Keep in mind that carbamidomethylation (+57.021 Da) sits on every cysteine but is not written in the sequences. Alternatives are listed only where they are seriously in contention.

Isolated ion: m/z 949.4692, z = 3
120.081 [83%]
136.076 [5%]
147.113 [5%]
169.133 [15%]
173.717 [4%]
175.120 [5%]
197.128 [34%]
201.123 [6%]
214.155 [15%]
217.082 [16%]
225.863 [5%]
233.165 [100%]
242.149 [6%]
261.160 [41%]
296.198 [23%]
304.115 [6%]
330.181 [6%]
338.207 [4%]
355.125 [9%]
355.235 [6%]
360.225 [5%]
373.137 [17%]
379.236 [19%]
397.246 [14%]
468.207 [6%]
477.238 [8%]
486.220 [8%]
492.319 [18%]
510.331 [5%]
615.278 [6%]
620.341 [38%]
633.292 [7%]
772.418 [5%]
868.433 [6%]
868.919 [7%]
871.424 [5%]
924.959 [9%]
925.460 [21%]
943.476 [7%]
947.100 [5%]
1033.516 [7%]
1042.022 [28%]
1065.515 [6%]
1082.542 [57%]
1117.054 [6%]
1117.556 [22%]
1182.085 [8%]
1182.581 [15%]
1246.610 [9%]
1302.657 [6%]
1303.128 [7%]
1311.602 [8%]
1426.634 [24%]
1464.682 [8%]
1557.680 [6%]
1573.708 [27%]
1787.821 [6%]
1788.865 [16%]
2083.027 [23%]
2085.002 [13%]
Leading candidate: FISESSIPVVTIFDNDPNNHPYVNK
Confidence in the match: strong, 90%
Also possible: none
Calculated monoisotopic mass: 2845.3923 Da; Taxon: Solanum lycopersicum; Neutral mass: 2845.386 Da; Residues the ladder does not order: F1-I2, S3-E4, S5-I7, P8-V10, T11-I12, N15-D16, P17-H20, P21-Y22, V23-N24
Peaks accounted for:
147.113: y1 +K
360.225: y3 +VN
620.341: y5 +PY
1082.542: y9
1311.602: y11 +ND
1426.634: y12 +D
1573.708: y13 +F
1787.821: y15 +TI
2083.027: y18 +PVV
1042.022: y18²⁺
261.160: b2 +FI
477.238: b4 +SE
1065.515: y9-NH3
1033.516: y18-NH3²⁺
330.181: b3-H2O
633.292: b6-H2O
233.165: a2
943.476: p-H2O³⁺
169.133: internal PV-CO
197.128: internal PV
201.123: internal IS
217.082: internal SE
296.198: internal PVV
304.115: internal SES
397.246: internal SIPV
510.331: internal PVVTI
120.081: Imm-F
136.076: Imm-Y

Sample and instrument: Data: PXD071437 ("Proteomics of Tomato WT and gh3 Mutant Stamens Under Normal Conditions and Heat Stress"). Organism of origin: Solanum lycopersicum. Sample details: strain: Micro-Tom; material: stamens from 10 mm floral buds. Proteins were subjected to digestion with trypsin. Mass spectrometer used: Q Exactive.